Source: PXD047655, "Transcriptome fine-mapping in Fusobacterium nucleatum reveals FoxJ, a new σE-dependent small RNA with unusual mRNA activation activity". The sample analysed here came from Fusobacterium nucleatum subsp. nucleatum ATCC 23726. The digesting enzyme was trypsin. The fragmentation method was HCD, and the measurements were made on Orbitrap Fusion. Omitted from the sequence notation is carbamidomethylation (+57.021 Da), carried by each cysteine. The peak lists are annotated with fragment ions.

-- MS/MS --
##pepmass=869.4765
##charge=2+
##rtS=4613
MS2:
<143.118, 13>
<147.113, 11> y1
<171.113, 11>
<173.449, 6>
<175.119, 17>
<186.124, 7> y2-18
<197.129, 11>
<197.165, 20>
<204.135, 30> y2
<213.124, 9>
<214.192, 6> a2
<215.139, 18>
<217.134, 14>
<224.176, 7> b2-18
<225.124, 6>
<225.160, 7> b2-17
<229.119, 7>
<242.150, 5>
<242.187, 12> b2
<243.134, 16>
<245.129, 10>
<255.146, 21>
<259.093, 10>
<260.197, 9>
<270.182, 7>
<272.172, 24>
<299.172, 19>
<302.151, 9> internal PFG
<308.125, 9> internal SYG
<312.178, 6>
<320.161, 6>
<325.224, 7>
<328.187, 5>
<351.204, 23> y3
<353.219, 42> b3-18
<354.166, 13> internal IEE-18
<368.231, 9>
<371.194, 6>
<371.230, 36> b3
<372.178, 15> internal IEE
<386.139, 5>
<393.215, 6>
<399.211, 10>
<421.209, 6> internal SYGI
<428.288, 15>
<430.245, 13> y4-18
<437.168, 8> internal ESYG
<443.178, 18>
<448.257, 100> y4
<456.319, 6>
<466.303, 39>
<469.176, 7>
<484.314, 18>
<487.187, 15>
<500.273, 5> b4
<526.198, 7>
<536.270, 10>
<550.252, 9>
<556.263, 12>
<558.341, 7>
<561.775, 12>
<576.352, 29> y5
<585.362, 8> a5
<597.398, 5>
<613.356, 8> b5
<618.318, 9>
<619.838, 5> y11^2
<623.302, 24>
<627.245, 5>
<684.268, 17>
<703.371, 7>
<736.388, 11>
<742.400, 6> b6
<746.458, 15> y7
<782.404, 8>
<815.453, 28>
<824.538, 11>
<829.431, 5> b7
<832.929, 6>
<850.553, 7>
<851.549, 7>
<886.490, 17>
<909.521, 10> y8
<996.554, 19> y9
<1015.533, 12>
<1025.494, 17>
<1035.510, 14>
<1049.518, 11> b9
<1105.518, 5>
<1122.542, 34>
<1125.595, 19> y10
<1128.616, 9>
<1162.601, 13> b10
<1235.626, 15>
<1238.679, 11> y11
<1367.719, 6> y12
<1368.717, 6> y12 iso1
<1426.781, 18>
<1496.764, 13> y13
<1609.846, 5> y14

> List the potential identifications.
KIEELESYGIKPFGK (confidence 99%)

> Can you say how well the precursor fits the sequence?
The calculated value is m/z 869.4747, and the resulting error is +2.0 ppm.

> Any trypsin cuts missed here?
missed=1; after K1.

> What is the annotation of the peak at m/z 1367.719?
The signal at m/z 1367.719 is annotated y12: the last 12 residues (ELESYGIKPFGK), charge 1+.